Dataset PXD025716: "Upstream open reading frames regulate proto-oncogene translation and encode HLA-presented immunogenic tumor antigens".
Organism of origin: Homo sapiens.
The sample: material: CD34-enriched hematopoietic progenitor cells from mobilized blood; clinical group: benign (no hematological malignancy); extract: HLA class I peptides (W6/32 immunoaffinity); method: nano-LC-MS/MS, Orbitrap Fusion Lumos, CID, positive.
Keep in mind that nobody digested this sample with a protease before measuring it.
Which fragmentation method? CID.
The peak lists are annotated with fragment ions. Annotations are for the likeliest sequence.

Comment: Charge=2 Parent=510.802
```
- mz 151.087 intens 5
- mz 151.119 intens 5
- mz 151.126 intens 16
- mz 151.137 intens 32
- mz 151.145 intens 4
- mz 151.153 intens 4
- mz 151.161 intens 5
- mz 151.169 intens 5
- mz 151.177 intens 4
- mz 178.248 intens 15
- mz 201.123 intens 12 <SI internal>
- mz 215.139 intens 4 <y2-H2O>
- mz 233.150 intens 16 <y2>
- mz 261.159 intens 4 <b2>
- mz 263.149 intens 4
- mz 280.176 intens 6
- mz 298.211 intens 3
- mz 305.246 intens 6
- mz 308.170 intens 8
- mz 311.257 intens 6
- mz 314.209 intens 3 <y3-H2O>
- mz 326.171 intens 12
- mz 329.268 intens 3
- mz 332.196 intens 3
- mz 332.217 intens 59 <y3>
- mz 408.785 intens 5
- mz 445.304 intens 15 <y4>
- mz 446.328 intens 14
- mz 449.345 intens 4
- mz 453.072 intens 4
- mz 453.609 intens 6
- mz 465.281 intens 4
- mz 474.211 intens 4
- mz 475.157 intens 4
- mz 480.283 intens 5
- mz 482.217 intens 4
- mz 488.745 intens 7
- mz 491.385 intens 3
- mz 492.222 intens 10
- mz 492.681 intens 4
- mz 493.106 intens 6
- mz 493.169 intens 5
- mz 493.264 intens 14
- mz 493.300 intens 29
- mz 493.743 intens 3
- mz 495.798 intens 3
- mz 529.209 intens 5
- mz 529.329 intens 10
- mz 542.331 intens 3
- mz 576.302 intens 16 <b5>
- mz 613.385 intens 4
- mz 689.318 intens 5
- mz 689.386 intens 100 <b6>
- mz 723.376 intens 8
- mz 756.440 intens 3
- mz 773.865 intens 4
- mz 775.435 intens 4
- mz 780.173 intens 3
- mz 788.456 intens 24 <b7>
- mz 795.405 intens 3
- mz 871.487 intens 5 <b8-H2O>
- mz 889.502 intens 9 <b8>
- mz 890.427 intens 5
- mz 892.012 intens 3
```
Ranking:
  IFDSIIVTL | 45%
  IFDSLIVTL | 45%
The sequence fits with Ile and with Leu.
Measured neutral mass: 1019.589 Da